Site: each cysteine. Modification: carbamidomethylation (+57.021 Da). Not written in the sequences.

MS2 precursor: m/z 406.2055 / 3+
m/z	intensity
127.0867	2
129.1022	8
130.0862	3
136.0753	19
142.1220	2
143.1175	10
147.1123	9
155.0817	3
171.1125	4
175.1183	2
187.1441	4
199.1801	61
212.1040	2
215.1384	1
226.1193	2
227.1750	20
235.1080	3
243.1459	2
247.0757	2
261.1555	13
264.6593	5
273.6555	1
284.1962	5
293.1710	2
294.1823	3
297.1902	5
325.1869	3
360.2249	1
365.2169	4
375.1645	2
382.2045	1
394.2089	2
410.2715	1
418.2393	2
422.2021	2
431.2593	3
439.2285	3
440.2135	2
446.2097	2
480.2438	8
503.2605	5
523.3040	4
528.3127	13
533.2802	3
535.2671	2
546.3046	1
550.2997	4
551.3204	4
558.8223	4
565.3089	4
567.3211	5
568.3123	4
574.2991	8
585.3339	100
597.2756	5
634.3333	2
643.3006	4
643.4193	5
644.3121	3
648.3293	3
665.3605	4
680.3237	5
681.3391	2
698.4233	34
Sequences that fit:
1. KPGYGAYDAFK: probable, 90%
Modifications: none; Mass error: +1.8 ppm; Share of listed intensity explained: 16%; Bond coverage: 6 of 10; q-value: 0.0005; Protein's organism: Cricetulus griseus; Measured neutral mass: 1215.595 Da
Annotation: 129.10 [y(1)-18], 130.09 [y(1)-17], 136.08 [Y immonium], 147.11 [y(1)], 294.18 [y(2)], 365.22 [y(3)], 480.24 [y(4)], 503.26 [b(5)], 546.30 [a(6)], 574.30 [b(6)], 643.30 [y(5)]
Likely interfering peptide: ILGPGLNK [z=2] - 227.18 [b(2)], 261.16 [y(2)], 284.20 [b(3)], 431.26 [y(4)], 528.31 [y(5)], 585.33 [y(6)]

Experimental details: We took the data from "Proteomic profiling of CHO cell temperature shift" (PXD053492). The origin of the sample is Cricetulus griseus. Experimental condition: strain: CHO-K1 (monoclonal antibody producing); material: cells; medium: SFM-II; treatment: temperature shift to 31 °C. The enzyme used for digestion was trypsin. Mass spectrometer: Orbitrap Eclipse. Fragmentation method: HCD.